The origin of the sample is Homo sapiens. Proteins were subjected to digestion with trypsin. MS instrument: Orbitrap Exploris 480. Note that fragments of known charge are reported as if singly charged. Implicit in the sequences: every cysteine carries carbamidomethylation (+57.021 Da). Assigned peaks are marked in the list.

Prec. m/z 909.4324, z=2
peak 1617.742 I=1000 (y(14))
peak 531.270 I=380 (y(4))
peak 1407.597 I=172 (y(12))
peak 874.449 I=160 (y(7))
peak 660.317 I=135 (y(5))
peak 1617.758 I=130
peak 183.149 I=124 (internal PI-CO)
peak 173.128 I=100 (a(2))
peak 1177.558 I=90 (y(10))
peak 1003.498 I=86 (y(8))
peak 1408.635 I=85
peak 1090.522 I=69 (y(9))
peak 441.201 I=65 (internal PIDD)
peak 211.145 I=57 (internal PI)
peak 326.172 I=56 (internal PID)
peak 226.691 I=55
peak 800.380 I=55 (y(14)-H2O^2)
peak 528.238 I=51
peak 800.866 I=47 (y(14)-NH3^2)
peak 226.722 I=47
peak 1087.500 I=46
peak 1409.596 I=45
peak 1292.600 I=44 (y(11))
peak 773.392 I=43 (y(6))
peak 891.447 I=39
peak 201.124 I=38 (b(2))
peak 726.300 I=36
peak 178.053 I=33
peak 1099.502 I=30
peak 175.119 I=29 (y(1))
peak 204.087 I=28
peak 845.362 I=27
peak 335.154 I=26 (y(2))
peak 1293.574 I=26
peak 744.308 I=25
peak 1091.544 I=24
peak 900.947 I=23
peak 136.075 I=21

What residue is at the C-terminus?
Arginine, i.e. R.

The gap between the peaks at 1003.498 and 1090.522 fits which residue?
For a gap of 87.024, the match is serine (S), with residue mass 87.032.

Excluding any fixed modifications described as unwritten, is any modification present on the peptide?
No, there is none to report.

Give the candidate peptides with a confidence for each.
* TVPIDDSSETLEPVCR 0.99

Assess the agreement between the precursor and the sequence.
Taking 909.4329 as the calculated m/z, the error equals -0.6 ppm.

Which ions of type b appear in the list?
b2.